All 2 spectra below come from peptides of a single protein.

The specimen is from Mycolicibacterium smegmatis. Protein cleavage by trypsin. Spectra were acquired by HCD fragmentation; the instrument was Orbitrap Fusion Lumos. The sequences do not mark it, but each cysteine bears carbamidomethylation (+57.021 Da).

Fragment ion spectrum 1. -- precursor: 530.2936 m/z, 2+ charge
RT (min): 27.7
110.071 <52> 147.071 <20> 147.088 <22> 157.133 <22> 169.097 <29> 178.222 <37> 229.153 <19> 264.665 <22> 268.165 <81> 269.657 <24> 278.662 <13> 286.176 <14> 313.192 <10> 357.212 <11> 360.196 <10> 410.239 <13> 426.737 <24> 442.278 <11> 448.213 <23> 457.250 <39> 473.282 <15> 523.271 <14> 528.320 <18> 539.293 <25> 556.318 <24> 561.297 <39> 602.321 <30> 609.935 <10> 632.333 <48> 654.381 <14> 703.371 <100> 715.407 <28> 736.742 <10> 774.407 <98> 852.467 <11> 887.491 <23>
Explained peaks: y4 (448.213), y5 (561.297), y6 (632.333), y7 (703.371), y8 (774.407), y9 (887.491), b3 (286.176), b4 (357.212), b3-H2O (268.165), b5-H2O (410.239)
Proposed sequence: ATIAAALREGS
Conf.: 0.99

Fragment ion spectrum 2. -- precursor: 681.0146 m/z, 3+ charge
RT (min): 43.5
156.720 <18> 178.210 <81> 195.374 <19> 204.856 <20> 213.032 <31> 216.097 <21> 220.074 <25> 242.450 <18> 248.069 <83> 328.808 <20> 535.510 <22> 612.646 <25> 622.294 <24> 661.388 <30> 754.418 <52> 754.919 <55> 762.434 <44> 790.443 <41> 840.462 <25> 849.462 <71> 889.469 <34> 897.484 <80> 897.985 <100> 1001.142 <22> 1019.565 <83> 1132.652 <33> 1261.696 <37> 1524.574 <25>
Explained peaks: y6 (661.388), y7 (762.434), y8 (849.462), y10 (1019.565), y11 (1132.652), y12 (1261.696), y14^2 (754.418), y16^2 (840.462), y17^2 (897.484), b2 (248.069), a2 (220.074), internal-NT (216.097), y14^2 M+1 (754.919), y17^2 M+1 (897.985)
Proposed sequence: SCNTAFVELGLSTGTDKLK
Conf.: 0.99

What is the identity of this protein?
Peptidoglycan D,D-transpeptidase PbpA (pbpA, A0QNG3).

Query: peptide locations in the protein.
SCNTAFVELGLSTGTDKLK (281-299), ATIAAALREGS (481-491).

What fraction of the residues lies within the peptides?
Covered residues: 30/491 (6%).